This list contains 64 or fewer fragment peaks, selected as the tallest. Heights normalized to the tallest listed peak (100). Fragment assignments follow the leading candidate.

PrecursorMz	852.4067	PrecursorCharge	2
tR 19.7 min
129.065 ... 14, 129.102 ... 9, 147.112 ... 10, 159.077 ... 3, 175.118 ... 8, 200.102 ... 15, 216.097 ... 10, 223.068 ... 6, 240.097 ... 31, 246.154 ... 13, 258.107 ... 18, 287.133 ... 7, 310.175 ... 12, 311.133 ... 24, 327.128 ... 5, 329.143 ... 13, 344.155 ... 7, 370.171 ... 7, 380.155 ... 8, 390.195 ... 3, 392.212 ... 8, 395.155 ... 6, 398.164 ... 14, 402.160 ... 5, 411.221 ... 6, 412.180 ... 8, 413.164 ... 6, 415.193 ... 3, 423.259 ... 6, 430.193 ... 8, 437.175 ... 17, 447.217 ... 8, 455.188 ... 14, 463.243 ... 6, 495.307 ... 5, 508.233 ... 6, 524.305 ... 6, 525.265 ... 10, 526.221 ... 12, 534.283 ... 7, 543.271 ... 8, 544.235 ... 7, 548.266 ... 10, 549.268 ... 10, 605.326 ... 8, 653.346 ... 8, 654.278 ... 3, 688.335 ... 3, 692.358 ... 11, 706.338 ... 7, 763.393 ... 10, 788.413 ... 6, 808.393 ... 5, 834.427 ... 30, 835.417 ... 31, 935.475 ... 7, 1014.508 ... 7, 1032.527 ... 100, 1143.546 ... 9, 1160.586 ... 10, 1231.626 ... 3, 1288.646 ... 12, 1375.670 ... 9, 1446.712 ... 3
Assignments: {"147.11": "y1+", "392.21": "y4+", "463.24": "y5+", "534.28": "y6+", "605.33": "y7+", "692.36": "y8+", "763.39": "y9+", "834.43": "y10+", "935.48": "y11+", "1032.53": "y12+", "1160.59": "y13+", "1231.63": "y14+", "1288.65": "y15+", "1375.67": "y16+", "688.34": "y16++", "1446.71": "y17+", "258.11": "b2+", "329.14": "b3+", "544.24": "b6+", "129.10": "y1-H2O+", "1014.51": "y12-H2O+", "1143.55": "y13-NH3+", "240.10": "b2-H2O+", "311.13": "b3-H2O+", "398.16": "b4-H2O+", "455.19": "b5-H2O+", "526.22": "b6-H2O+", "654.28": "b7-H2O+", "129.07": "GA internal", "159.08": "AS internal", "200.10": "QA internal", "216.10": "ASG internal", "287.13": "QAS internal", "344.16": "QASG internal"}
Best candidate: EQASGAQPTAASAAASSAK
P(correct): 0.99
Modified residues: none; Molecular formula: C68H114N22O29; Calculated mass: 1702.8122 Da; Backbone bonds with an ion: 15 of 18; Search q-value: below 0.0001; Source protein: Protein Jumonji (Jarid2, Q62315); Species: Mus musculus; Observed mass: 1702.799 Da; Order not fixed by the main ion series: E1-Q2, S16-A18

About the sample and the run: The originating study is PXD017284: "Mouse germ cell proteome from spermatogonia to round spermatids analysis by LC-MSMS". Species: Mus musculus. Conditions of this sample: material: male germ cells; fraction: fraction 1. Digestion: trypsin. Mass spectrometer: Q Exactive HF. Fragmentation method: HCD.